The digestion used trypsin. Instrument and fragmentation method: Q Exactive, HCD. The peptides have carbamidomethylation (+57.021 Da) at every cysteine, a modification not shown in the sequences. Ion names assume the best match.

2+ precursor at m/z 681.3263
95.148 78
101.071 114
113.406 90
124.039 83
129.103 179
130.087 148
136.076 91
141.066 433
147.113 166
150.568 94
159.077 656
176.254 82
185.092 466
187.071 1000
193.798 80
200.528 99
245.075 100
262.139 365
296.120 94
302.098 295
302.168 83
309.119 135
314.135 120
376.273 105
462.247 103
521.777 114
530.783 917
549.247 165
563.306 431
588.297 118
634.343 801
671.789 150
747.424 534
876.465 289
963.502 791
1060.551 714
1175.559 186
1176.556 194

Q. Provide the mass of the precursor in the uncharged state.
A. Evaluating 2 × (m/z − 1.00728) gives 1360.638 Da.

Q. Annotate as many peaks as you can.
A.
  147.11 y1+
  262.14 y2+
  563.31 y5+
  634.34 y6+
  747.42 y7+
  876.47 y8+
  963.50 y9+
  1060.55 y10+
  530.78 y10++
  1175.56 y11+
  588.30 y11++
  187.07 b2+
  302.10 b3+
  129.10 y1-H2O+
  130.09 y1-NH3+
  521.78 y10-H2O++
  159.08 a2+
  185.09 int. PS
  245.08 int. ED
  314.14 int. PSE
  1176.56 y11+ isotope

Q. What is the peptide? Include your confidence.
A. GEDPSELATTVDK, very high